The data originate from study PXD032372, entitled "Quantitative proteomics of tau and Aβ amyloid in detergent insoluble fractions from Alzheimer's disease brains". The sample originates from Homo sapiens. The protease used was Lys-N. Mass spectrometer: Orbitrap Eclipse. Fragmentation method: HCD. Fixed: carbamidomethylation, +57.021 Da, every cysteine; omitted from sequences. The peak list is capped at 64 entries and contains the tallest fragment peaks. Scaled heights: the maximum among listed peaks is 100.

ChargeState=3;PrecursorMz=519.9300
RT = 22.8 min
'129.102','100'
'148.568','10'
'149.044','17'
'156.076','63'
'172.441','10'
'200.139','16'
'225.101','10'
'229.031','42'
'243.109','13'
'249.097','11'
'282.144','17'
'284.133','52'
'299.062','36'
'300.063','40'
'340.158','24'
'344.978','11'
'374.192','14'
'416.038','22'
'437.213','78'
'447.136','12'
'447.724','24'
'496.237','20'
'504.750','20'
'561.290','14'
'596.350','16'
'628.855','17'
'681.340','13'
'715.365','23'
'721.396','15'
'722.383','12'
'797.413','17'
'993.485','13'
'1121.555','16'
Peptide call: KGNIETNHNLPPSH (confidence 0.90)
Mods: none; Monoisotopic mass: 1556.7696 Da; Mass error: -0.9 ppm; Explained intensity: 37%; Backbone bonds with an ion: 6 of 13; From protein: Isocitrate dehydrogenase [NAD] subunit gamma, mitochondrial (IDH3G, P51553); Location: 115-128; Taxon: Homo sapiens
Peaks accounted for: y1 at 156.076; y2 at 243.109; y3 at 340.158; y4 at 437.213; b8++ at 447.724; b9++ at 504.750; b10 at 1121.555; b10++ at 561.290; y2-H2O at 225.101; b9-NH3++ at 496.237; int PPS at 282.144